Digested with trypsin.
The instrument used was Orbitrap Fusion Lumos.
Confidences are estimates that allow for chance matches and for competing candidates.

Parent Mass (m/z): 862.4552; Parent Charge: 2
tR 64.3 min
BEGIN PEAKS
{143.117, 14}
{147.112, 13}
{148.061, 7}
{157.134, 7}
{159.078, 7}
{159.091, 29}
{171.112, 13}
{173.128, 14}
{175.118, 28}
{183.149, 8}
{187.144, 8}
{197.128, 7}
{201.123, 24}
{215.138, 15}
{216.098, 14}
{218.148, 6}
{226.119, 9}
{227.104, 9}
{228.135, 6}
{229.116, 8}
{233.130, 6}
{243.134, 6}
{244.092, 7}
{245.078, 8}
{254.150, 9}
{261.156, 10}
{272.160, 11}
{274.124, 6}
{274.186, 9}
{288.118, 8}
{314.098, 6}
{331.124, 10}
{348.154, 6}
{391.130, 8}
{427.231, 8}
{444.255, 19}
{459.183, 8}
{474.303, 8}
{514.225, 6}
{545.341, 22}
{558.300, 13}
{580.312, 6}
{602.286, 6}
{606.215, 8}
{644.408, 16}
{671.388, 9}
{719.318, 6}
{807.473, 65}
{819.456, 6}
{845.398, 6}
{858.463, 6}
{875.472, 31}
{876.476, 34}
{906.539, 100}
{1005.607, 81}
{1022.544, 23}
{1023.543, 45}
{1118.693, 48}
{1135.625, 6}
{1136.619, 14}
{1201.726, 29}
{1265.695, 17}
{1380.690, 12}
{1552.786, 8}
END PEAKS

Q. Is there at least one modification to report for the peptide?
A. Yes, this peptide has oxidation on M5.

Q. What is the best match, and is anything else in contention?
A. TNDQM(ox)LVVYVASLVR - very high, 99%

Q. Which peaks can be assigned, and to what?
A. 175.118 = y1, 274.186 = y2, 474.303 = y4, 545.341 = y5, 644.408 = y6, 807.473 = y7, 906.539 = y8, 1005.607 = y9, 1118.693 = y10, 216.098 = b2, 331.124 = b3, 459.183 = b4, 606.215 = b5, 1201.726 = y11-CH4SO, 314.098 = b3-NH3, 159.078 = int AS, 173.128 = int SL-CO, 201.123 = int SL, 244.092 = int DQ, 391.130 = int DQM(ox)
Further peaks fit a co-eluting peptide: AVTADELFGFINPATR (2+), giving 171.112 = b2, 272.160 = b3, 444.255 = y4, 558.300 = y5, 875.472 = y8, 1022.544 = y9, 1135.625 = y10